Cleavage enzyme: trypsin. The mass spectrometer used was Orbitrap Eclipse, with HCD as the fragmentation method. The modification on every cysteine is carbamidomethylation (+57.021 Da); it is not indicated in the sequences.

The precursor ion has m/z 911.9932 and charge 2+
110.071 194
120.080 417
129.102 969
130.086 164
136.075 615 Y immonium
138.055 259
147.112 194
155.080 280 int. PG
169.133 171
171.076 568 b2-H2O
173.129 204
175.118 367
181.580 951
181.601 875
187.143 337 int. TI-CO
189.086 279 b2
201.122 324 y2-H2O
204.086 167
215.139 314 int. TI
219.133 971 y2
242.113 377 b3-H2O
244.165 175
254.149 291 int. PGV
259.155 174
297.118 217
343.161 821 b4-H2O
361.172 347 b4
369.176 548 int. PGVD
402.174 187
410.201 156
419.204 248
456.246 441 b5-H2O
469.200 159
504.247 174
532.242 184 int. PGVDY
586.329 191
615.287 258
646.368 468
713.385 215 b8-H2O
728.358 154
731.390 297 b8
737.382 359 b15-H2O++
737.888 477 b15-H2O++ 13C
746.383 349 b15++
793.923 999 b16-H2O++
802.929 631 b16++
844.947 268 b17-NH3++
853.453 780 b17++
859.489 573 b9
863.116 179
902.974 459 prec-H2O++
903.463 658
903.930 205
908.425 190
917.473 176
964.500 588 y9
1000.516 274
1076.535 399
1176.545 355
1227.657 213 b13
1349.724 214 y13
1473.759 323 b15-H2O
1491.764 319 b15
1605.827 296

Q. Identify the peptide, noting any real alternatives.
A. STATISGLKPGVDYTITV (99%)

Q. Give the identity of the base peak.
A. What appears at m/z 793.923 is b16-H2O++, namely the first 16 residues (STATISGLKPGVDYTI), charge 2+ after loss of water.